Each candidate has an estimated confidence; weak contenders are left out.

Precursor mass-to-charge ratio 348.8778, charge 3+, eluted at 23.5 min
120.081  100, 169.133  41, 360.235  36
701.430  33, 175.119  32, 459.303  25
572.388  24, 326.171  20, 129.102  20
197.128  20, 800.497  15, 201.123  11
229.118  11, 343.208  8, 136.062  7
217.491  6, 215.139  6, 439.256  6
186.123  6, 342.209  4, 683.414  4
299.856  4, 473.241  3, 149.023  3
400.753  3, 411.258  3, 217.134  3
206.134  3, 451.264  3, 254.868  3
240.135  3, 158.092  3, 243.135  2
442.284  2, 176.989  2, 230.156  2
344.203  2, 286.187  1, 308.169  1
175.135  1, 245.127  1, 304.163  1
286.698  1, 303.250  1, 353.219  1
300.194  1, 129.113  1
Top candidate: FPVEIVGKR
P(correct): 0.99
Competing matches: none found
Modified residues: none
Elemental formula: C49H81N13O12
Monoisotopic mass: 1043.6128 Da
Matched intensity: 85%
Cleavages seen: 7 of 8
Observed mass: 1043.612 Da
Stretches of unproven order: G7-K8
Fragment matches: [(120.081, "imm F"), (129.113, "imm R"), (158.092, "y1-NH3"), (169.133, "internal PV-CO"), (175.119, "y1"), (186.123, "internal GK"), (197.128, "internal PV"), (201.123, "internal VE-CO"), (215.139, "internal EI-CO"), (217.134, "a2"), (229.118, "internal VE"), (230.156, "y4^2"), (243.135, "internal EI"), (245.127, "b2"), (286.187, "y2-NH3"), (286.698, "y5^2"), (299.856, "y8^3"), (326.171, "internal PVE"), (360.235, "y3"), (400.753, "y7^2"), (439.256, "internal PVEI"), (459.303, "y4"), (473.241, "b4"), (572.388, "y5"), (683.414, "y6-H2O"), (701.430, "y6"), (800.497, "y7")]

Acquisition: Live conidia washed in ammonium bicarbonate, shaved with trypsin for 5 min, filtered and dried; secreted proteins purified by C4 SPE and digested. Nano-RSLC C18 reversed-phase, Q Exactive Plus/HF, positive mode, Top10 DDA with HCD. Sample conditions: organism: Alternaria alternata; material: resting conidia. Proteins were cut into peptides with trypsin.